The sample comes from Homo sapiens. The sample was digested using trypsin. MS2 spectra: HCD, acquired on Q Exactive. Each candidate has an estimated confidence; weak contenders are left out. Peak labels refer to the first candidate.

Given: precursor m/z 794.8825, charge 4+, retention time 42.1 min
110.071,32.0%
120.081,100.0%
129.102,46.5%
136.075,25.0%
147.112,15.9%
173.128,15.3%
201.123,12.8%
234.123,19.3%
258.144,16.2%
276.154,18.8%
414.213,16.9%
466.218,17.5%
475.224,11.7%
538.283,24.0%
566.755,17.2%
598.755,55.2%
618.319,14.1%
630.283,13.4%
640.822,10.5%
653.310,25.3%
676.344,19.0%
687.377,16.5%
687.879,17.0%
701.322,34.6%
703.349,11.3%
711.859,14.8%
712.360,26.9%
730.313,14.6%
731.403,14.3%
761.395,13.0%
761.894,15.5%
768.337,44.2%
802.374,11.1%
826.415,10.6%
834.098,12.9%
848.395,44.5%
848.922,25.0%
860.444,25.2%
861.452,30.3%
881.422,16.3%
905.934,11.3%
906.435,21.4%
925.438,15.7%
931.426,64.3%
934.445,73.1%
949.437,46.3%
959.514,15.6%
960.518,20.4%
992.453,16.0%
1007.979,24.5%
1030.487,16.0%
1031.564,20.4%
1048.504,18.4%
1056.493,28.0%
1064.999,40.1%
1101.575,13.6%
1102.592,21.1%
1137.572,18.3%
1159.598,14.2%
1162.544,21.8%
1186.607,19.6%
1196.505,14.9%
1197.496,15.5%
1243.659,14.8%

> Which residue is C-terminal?
Lysine, i.e. K.

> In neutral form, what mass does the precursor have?
That works out to 3175.501 Da: (m/z − 1.00728) × 4.

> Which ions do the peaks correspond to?
Imm-H (110.071), Imm-F (120.081), y1-H2O (129.102), Imm-Y (136.075), y1 (147.112), int TV-CO (173.128), int TV (201.123), y2-H2O (258.144), y2 (276.154), b3 (414.213), b8-H2O++ (466.218), b8++ (475.224), y4 (538.283), b5 (630.283), y5 (653.310), b6 (701.322), y6 (768.337), b7 (848.395), y7 (881.422), y15++ (905.934), y15++ M+1 (906.435), y16-H2O++ (925.438), b8-H2O (931.426), y16++ (934.445), b8 (949.437), y8-NH3 (992.453), y17++ (1007.979), b9-H2O (1030.487), b9 (1048.504), y18-NH3++ (1056.493), y18++ (1064.999), y9 (1137.572), b10 (1162.544)

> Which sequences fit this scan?
LYHSEAFTVNFGDTEEAKKQIN[Deamidated]DYVEK (near certain, 99%)

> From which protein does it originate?
Alpha-1-antitrypsin (SERPINA1, P01009), residues 161 to 187.

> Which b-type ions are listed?
b3, b5, b6, b7, b8, b9 and b10.

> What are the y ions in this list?
y1, y2, y4, y5, y6, y7, y9, y15, y16, y17 and y18.

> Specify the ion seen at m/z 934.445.
The peak at m/z 934.445 is y16++: the last 16 residues (GDTEEAKKQINDYVEK), charge 2+.